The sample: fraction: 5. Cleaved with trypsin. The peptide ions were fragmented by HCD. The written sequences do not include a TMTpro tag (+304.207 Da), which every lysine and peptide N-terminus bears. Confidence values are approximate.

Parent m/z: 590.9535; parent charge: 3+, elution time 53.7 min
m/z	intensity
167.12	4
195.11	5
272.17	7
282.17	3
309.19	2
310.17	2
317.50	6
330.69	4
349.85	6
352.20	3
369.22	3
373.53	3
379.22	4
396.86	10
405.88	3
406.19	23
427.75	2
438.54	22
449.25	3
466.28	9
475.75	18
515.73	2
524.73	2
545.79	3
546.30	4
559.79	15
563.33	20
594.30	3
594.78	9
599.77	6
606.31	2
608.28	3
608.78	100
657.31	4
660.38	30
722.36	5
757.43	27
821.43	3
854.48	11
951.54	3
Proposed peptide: SSDQVFVHQS(+79.97)PR 0.65
Fragment assignments:
167.12	4	?
195.11	5	?
272.17	7	y2
282.17	3	?
309.19	2	?
310.17	2	?
317.50	6	?
330.69	4	?
349.85	6	?
352.20	3	?
369.22	3	?
373.53	3	?
379.22	4	?
396.86	10	?
405.88	3	?
406.19	23	?
427.75	2	?
438.54	22	?
449.25	3	?
466.28	9	?
475.75	18	?
515.73	2	?
524.73	2	?
545.79	3	?
546.30	4	?
559.79	15	?
563.33	20	?
594.30	3	b3
594.78	9	?
599.77	6	?
606.31	2	y5-H3PO4
608.28	3	?
608.78	100	?
657.31	4	?
660.38	30	?
722.36	5	b4
757.43	27	?
821.43	3	b5
854.48	11	?
951.54	3	?